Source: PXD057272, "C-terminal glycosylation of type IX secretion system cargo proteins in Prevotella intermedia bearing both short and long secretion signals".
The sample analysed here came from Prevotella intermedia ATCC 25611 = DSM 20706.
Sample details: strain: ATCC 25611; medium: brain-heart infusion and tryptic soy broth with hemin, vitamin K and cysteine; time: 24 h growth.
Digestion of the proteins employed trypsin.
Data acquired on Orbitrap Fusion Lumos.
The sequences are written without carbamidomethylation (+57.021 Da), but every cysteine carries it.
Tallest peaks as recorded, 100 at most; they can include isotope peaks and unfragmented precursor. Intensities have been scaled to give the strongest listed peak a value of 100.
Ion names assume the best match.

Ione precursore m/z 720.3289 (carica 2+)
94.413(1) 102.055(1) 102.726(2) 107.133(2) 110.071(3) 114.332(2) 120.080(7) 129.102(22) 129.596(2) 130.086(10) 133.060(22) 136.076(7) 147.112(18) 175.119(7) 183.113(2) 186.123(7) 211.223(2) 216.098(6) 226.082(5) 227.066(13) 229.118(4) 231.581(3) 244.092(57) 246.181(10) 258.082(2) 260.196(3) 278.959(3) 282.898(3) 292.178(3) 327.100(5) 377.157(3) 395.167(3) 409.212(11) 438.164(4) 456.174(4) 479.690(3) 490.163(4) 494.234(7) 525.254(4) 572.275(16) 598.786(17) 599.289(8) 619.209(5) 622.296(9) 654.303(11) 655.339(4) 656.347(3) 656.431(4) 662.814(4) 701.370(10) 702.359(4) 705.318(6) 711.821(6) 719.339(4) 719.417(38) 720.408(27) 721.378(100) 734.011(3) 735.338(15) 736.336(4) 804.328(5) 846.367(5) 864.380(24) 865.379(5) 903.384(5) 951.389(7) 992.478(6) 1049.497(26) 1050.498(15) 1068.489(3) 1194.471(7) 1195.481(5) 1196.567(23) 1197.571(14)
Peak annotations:
147.112 → y1
246.181 → y2
409.212 → y3
572.275 → y4
735.338 → y5
864.380 → y6
992.478 → y7
1049.497 → y8
525.254 → y8²⁺
1196.567 → y9
598.786 → y9²⁺
662.814 → y10²⁺
244.092 → b2
705.318 → b6
1194.471 → b9
129.102 → y1-H2O
130.086 → y1-NH3
846.367 → y6-H2O
654.303 → y10-NH3²⁺
226.082 → b2-H2O
227.066 → b2-NH3
216.098 → a2
711.821 → precursor-NH3²⁺
186.123 → GK internal
327.100 → YM(diox) internal
438.164 → EYY-H2O internal
456.174 → EYY internal
490.163 → YYM(diox) internal
619.209 → EYYM(diox) internal
102.055 → immonium E
120.080 → immonium F
136.076 → immonium Y
599.289 → y9²⁺ iso1
736.336 → y5 iso1
865.379 → y6 iso1
1050.498 → y8 iso1
1195.481 → b9 iso1
1197.571 → y9 iso1
Likeliest peptide: DQFGKEYYM(diox)VK - probable, 90%
Mods: dioxidation on M9 | Mass error: -0.4 ppm | Share of listed intensity explained: 57% | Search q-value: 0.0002 | Observed mass: 1438.643 Da